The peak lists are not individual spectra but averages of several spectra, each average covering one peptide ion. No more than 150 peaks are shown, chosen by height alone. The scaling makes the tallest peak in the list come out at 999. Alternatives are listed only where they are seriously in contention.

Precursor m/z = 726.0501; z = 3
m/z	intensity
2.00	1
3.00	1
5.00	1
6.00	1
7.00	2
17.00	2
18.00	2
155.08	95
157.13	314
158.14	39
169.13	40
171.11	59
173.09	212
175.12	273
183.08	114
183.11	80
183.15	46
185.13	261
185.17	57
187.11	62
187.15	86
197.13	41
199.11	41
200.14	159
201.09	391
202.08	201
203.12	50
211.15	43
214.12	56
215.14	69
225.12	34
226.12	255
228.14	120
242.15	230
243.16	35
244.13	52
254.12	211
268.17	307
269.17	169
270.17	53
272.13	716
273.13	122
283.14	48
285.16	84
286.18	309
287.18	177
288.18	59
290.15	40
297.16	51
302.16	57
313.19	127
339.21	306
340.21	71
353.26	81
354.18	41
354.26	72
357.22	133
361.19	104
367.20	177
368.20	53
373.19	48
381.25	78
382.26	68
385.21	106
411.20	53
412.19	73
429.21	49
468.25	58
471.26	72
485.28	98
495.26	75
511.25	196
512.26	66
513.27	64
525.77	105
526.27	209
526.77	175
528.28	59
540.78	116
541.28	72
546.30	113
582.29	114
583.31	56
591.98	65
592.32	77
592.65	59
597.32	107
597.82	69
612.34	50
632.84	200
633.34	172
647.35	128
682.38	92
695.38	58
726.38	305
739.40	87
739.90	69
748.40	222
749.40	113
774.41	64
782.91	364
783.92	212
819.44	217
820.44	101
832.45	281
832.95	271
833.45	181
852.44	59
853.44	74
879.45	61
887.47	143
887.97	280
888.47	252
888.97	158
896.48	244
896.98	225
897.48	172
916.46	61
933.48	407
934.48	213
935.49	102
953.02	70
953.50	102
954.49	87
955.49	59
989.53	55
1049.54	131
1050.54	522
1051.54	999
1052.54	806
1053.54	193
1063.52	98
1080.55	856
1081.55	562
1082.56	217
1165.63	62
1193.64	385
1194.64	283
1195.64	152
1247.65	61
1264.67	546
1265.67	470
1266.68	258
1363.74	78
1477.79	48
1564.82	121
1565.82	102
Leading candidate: EAAIQVSNVAIFNATTGKADR [99%]
Molecular formula: C93H154N28O32; Calculated mass: 2175.1284 Da; Explained intensity: 64%; Bond coverage: 18 of 20
Assignments: 157.13 = int AI-CO | 158.14 = int AI-CO isotope | 171.11 = int VA | 173.09 = a2 | 175.12 = y1 | 183.08 = b2-H2O | 185.13 = int AI | 187.11 = int VS | 200.14 = int KA | 201.09 = b2 | 202.08 = int SN | 214.12 = int NV | 228.14 = int QV | 242.15 = int IQ | 243.16 = int IQ isotope | 244.13 = a3 | 254.12 = b3-H2O | 272.13 = b3 | 273.13 = b3 isotope | 285.16 = int NVA | 290.15 = y2 | 313.19 = int AIQ | 357.22 = a4 | 361.19 = y3 | 367.20 = b4-H2O | 368.20 = b4-H2O isotope | 385.21 = b4 | 429.21 = int QVSN | 485.28 = a5 | 495.26 = b5-H2O | 513.27 = b5 | 540.78 = y10++ | 541.28 = y10++ isotope | 546.30 = y5 | 597.32 = y11++ | 597.82 = y11++ isotope | 612.34 = b6 | 632.84 = y12++ | 633.34 = y12++ isotope | 647.35 = y6 | 682.38 = y13++ | 739.40 = y14++ | 739.90 = y14++ isotope | 748.40 = y7 | 749.40 = y7 isotope | 774.41 = y15-NH3++ | 782.91 = y15++ | 819.44 = y8 | 820.44 = y8 isotope | 832.45 = y16++ | 832.95 = y16++ isotope | 833.45 = y16++ 2nd isotope | 887.47 = y17-H2O++ | 887.97 = y17-NH3++ | 888.47 = y17-NH3++ isotope | 888.97 = y17-NH3++ 2nd isotope | 896.48 = y17++ | 896.98 = y17++ isotope | 897.48 = y17++ 2nd isotope | 916.46 = y9-NH3 | 933.48 = y9 | 934.48 = y9 isotope | 935.49 = y9 2nd isotope | 953.02 = y18++ | 1063.52 = y10-NH3 | 1080.55 = y10 | 1081.55 = y10 isotope | 1082.56 = y10 2nd isotope | 1193.64 = y11 | 1194.64 = y11 isotope | 1195.64 = y11 2nd isotope | 1247.65 = y12-NH3 | 1264.67 = y12 | 1265.67 = y12 isotope | 1266.68 = y12 2nd isotope | 1363.74 = y13 | 1477.79 = y14 | 1564.82 = y15 | 1565.82 = y15 isotope

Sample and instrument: Biological source: Escherichia coli. The fragmentation method was HCD.